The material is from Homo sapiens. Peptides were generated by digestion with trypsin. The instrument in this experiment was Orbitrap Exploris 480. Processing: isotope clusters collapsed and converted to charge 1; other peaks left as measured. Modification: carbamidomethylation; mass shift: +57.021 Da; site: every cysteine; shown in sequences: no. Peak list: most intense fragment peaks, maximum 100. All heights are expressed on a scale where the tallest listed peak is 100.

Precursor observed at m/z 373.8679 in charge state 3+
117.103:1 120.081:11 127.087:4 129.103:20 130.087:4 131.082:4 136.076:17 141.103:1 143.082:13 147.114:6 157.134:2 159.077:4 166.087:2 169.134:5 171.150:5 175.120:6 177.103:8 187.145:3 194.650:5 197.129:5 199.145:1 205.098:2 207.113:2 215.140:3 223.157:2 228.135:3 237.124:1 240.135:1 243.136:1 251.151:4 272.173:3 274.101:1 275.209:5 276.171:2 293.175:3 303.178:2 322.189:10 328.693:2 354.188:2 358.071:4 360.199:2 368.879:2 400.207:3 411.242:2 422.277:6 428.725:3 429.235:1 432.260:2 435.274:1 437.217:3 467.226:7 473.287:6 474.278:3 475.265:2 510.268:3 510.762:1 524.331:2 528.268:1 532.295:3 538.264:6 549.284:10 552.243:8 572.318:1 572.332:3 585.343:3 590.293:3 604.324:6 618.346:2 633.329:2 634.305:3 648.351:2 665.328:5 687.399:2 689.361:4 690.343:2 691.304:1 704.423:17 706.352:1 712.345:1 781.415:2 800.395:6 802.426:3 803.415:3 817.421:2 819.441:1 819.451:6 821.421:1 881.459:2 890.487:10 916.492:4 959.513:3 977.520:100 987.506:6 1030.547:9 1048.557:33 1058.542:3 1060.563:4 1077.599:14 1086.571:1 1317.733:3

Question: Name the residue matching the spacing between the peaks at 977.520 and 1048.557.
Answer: The two peaks differ by 71.037; this matches alanine (A), residue mass 71.037.

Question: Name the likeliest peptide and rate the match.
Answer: {"AASADYLRPR": "99%"}

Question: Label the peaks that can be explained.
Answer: y1 (175.120); y2 (272.173); y5 (704.423); y6 (819.451); y7 (890.487); y8 (977.520); y9 (1048.557); b2 (143.082); y4-NH3 (524.331); y5-NH3 (687.399); y6-NH3 (802.426); y8-H2O (959.513); y9-H2O (1030.547); internal AS-CO (131.082); internal AS (159.077); immonium Y (136.076)

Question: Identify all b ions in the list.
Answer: b2.

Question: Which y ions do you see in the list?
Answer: y1, y2, y5, y6, y7, y8 and y9.

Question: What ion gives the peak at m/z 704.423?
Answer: The peak at m/z 704.423 belongs to y5, i.e. the last 5 residues (YLRPR), charge 1+.

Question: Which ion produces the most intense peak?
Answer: That's y8 at m/z 977.520, in other words the last 8 residues (SADYLRPR), charge 1+.